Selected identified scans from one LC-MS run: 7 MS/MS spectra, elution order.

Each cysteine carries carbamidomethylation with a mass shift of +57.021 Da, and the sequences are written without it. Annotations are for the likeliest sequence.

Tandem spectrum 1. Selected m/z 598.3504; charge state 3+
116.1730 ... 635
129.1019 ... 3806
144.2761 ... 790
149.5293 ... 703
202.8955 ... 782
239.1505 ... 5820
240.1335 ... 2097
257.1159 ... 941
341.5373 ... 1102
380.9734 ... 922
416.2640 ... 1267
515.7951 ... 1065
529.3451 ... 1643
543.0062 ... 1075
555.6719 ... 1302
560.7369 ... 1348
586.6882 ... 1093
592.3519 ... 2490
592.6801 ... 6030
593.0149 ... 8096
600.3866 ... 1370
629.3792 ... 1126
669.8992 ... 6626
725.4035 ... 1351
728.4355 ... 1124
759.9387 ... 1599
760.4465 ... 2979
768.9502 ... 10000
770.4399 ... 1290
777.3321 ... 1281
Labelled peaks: {"416.2640": "y4", "529.3451": "y5 +I", "600.3866": "y6 +A", "669.8992": "y12^2+", "768.9502": "y14^2+ +PT", "555.6719": "y15^3+ +K", "759.9387": "y14-H2O^2+", "239.1505": "b2-H2O", "240.1335": "b2-NH3", "592.3519": "p-H2O^3+", "592.6801": "p-NH3^3+", "593.0149": "p-NH3^3+ M+1"}
Candidate sequences:
- QKPTPKQKEQAIGAIR	90%
Chemical formula: C78H137N25O23 | Precursor error: -1.4 ppm | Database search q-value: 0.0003 | Protein: UPF0488 protein C8orf33 (C8orf33, Q9H7E9) | Organism: Homo sapiens | Order taken from the database: P3-T4, P5-Q10, G13-R16

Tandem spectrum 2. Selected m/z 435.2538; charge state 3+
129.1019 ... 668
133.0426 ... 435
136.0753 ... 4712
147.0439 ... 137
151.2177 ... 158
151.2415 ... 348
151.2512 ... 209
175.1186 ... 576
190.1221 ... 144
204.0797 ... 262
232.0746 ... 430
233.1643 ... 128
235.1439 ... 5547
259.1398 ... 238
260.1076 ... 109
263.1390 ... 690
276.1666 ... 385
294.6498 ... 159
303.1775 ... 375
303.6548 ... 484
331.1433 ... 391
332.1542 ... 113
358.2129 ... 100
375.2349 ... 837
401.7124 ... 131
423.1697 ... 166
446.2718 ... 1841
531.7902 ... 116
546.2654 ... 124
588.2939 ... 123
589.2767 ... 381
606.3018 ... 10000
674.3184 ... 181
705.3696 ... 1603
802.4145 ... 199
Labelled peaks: {"175.1186": "y1 +R", "303.1775": "y2 +Q", "546.2654": "y4 +QD", "674.3184": "y5 +Q", "802.4145": "y6 +K", "401.7124": "y6^2+", "531.7902": "y8^2+ +FL"}
Candidate sequences:
- LKFLKQQDQR	90%
Chemical formula: C58H98N18O16 | Precursor error: -1.0 ppm | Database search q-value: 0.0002 | Protein: Apoptosis-stimulating of p53 protein 2 (TP53BP2, Q13625) | Organism: Homo sapiens | Order taken from the database: L1-K2, F3-L4, Q7-D8
Apparently also in the isolation window: YVCAVTR, 2+, precursor 434.72. Ions: b2 263.1390, y2 276.1666, y3 375.2349, b3 423.1697, y4 446.2718, y5 606.3018, y6 705.3696

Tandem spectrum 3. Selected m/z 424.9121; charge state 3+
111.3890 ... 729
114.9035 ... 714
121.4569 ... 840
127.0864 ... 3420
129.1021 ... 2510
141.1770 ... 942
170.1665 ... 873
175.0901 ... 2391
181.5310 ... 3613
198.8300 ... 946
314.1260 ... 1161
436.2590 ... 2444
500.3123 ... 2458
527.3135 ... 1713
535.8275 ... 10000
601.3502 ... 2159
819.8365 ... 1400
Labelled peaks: {"436.2590": "y7^2+", "500.3123": "y8^2+ +K", "535.8275": "y9^2+ +A", "601.3502": "y10^2+ +M", "527.3135": "y9-NH3^2+", "175.0901": "a2"}
Candidate sequences:
- AMAKLLREANR	90%
Chemical formula: C53H97N19O15S | Precursor error: +1.0 ppm | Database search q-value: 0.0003 | Protein: Hypoxia up-regulated protein 1 (HYOU1, Q9Y4L1) | Organism: Homo sapiens | Order taken from the database: L5-R11

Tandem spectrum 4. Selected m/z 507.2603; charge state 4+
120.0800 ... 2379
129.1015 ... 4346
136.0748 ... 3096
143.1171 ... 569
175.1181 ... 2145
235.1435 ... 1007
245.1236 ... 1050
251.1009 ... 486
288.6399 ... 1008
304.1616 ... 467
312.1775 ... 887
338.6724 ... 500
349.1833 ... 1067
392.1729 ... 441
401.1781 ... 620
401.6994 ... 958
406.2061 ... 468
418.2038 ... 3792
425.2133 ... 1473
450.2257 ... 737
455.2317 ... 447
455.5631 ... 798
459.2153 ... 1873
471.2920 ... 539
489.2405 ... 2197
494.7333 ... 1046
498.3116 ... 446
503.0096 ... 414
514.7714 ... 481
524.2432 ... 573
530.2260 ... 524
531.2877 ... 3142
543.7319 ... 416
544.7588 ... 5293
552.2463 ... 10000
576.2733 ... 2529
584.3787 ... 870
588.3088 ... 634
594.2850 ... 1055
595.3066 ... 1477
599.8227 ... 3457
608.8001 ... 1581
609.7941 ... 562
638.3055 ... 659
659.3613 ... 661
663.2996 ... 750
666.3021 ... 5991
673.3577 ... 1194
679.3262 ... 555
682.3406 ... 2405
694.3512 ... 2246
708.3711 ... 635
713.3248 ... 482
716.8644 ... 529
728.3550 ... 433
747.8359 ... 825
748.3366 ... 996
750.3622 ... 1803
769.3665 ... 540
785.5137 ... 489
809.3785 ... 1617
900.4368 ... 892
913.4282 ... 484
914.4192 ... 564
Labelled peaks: {"175.1181": "y1 +R", "349.1833": "y3 +SS", "450.2257": "y4 +T", "594.2850": "y6 +SG", "471.2920": "b5", "584.3787": "b6 +L", "599.8227": "b11^2+", "673.3577": "b12^2+ +F", "716.8644": "b13^2+ +S", "245.1236": "y2-NH3", "489.2405": "y5-H2O", "576.2733": "y6-H2O", "288.6399": "y6-H2O^2+", "663.2996": "y7-H2O", "713.3248": "y13-NH3^2+", "769.3665": "y14-H2O^2+", "708.3711": "b13-NH3^2+", "143.1171": "a2", "503.0096": "p-NH3^4+", "401.1781": "int(ERD)", "120.0800": "Imm-F"}
Candidate sequences:
- GLKTALVERDDFSSGTSSR	90%
Chemical formula: C84H140N26O32 | Precursor error: -0.3 ppm | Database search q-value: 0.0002 | Protein: Glycerol-3-phosphate dehydrogenase, mitochondrial (GPD2, P43304) | Organism: Homo sapiens | Order taken from the database: G1-A5, V7-D11, S14-G15

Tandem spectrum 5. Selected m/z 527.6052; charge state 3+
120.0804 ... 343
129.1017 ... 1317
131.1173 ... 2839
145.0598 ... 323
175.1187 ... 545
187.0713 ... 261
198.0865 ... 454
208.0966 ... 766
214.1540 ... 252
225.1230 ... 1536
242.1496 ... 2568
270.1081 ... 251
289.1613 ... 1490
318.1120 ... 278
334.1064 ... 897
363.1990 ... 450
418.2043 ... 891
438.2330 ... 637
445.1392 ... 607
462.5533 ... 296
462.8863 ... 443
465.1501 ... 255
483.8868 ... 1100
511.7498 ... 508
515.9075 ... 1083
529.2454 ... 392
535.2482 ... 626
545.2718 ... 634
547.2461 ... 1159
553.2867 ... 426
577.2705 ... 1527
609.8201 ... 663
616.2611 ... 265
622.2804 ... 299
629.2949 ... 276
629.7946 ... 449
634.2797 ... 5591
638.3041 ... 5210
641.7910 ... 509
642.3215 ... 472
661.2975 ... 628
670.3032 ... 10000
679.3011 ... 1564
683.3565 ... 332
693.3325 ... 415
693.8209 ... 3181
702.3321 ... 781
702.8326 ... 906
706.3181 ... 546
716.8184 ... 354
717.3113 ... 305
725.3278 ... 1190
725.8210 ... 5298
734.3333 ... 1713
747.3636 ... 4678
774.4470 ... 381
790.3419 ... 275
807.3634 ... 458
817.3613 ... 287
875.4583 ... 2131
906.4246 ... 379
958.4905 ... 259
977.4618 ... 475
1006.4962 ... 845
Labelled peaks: {"175.1187": "y1 +R", "363.1990": "y3 +TS", "535.2482": "y5 +GD", "622.2804": "y6 +S", "679.3011": "y7 +G", "807.3634": "y8 +Q", "906.4246": "y9 +V", "977.4618": "y10 +A", "553.2867": "y11^2+ +K", "683.3565": "y13^2+ +FL", "145.0598": "b2 +GS", "774.4470": "b8", "609.8201": "b13^2+", "661.2975": "y7-H2O", "790.3419": "y8-NH3", "198.0865": "b3-H2O", "120.0804": "Imm-F"}
Candidate sequences:
- GSAFLKAVQGSGDTSR	90%
Chemical formula: C66H109N21O24 | Precursor error: -1.1 ppm | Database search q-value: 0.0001 | Protein: BRCA1-A complex subunit RAP80 (UIMC1, Q96RL1) | Organism: Homo sapiens | Order taken from the database: G1-S2, F4-L5, G12-D13, T14-S15
Apparently also in the isolation window: LQGEM(ox)MKLSEENR, 3+, precursor 527.58. Ions: b2 242.1496, y2 289.1613, y3 418.2043, y4 547.2461, y5 634.2797, y6 747.3636, y7 875.4583, y8 1006.4962

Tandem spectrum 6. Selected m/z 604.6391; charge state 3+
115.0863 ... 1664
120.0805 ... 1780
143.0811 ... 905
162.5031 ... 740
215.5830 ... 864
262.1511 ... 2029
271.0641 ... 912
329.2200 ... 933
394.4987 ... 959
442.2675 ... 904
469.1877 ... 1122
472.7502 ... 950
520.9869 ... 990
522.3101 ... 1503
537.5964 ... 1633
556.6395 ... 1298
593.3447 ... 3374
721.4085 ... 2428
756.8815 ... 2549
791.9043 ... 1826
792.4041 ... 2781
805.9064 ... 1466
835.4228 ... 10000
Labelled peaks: {"262.1511": "y2 +SR", "522.3101": "y4 +FL", "593.3447": "y5 +A", "721.4085": "y6 +Q", "791.9043": "y13^2+", "835.4228": "y14^2+ +S", "143.0811": "b2 +AA", "115.0863": "a2", "120.0805": "Imm-F", "792.4041": "y13^2+ M+1"}
Candidate sequences:
- AASATREQEFQAFLSR	90%
Chemical formula: C78H122N24O26 | Precursor error: -0.4 ppm | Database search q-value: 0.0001 | Protein: Beta-1,4 N-acetylgalactosaminyltransferase 1 (B4GALNT1, Q00973) | Organism: Homo sapiens | Order taken from the database: A4-F10, F13-L14, S15-R16

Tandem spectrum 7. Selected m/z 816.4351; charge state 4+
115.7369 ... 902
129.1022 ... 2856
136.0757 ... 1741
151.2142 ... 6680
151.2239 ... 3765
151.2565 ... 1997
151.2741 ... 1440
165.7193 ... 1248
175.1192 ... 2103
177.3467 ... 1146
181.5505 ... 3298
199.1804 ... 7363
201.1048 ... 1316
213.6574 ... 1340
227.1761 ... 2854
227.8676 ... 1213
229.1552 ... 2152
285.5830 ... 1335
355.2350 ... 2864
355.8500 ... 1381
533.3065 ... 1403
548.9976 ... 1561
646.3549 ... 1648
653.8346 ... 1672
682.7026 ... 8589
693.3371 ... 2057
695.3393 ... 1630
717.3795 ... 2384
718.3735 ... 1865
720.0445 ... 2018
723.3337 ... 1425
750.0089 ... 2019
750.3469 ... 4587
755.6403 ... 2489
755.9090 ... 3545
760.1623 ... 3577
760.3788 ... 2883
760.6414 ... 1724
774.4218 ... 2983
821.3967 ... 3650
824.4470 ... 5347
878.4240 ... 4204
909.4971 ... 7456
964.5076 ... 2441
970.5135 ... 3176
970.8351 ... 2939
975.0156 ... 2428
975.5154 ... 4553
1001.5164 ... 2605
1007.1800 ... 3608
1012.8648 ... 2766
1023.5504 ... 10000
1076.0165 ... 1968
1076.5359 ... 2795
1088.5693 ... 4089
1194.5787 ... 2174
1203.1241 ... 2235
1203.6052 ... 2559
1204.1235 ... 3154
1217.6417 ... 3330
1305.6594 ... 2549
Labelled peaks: {"175.1192": "y1 +R", "693.3371": "y6", "821.3967": "y7 +Q", "1305.6594": "y11", "717.3795": "y12^2+ +K", "824.4470": "y14^2+ +TL", "909.4971": "y16^2+ +GI", "975.0156": "y17^2+ +M", "1023.5504": "y18^2+ +P", "682.7026": "y18^3+", "1203.1241": "y21^2+ +TEE", "1012.8648": "y26^3+", "227.1761": "b2 +LI", "355.2350": "b3 +Q", "1217.6417": "b10", "199.1804": "a2", "975.5154": "y17^2+ M+1"}
Candidate sequences:
- LIQFEKVTEEPMGITLKLNEKQSCTVAR	90%
Chemical formula: C142H240N38O45S2 | Precursor error: +0.4 ppm | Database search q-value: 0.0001 | Protein: 55 kDa erythrocyte membrane protein (MPP1, Q00013) | Organism: Homo sapiens | Order taken from the database: F4-V7, T8-E10, G13-I14, T15-L16, L18-K21, S23-A27

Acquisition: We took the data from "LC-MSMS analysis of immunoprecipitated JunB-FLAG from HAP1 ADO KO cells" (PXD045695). Taxonomy: Homo sapiens. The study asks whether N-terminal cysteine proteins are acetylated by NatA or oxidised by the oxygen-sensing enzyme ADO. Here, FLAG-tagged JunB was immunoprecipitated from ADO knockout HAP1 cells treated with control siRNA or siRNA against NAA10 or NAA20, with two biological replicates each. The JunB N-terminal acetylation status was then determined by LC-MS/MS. Conditions of this sample: strain: HAP1; material: cells; genotype: ADO knockout, transfected with JUNB-FLAG plasmid; health: chronic myelogenous leukemia derived cell line; treatment: non-targeting control siRNA; dose: 25 nM siRNA; medium: IMDM; extract: JUNB-FLAG immunoprecipitation (Flag-Trap), Arg-C digest. MS2 spectra: HCD, acquired on Orbitrap Eclipse.